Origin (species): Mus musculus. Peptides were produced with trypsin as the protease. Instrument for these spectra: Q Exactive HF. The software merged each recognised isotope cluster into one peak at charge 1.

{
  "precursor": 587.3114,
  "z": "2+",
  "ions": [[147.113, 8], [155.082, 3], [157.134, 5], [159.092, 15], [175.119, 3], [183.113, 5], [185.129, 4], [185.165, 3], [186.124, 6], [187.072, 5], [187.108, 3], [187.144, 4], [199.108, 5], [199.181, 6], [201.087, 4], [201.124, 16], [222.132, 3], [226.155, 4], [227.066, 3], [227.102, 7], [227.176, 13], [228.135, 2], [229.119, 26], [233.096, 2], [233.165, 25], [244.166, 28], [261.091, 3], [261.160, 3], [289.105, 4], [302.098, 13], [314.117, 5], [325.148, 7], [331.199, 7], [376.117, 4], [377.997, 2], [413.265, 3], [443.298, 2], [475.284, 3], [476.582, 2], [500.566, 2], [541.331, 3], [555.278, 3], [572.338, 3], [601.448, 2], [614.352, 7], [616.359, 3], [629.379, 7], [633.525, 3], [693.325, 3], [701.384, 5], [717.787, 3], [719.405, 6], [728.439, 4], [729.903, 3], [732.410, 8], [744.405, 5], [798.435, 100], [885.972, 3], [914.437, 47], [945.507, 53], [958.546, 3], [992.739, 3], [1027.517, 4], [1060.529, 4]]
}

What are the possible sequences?
LDFPELQSPK
Estimated confidence: very high
Competing matches: none

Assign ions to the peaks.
{"y1": 147.113, "y2": 244.166, "y3": 331.199, "y5": 572.338, "y6": 701.384, "y7": 798.435, "y8": 945.507, "y9": 1060.529, "b2": 229.119, "b9": 1027.517, "y2-H2O": 226.155, "a2": 201.124, "int(PE-CO)": 199.108, "int(PE)": 227.102, "int(PELQS)": 555.278}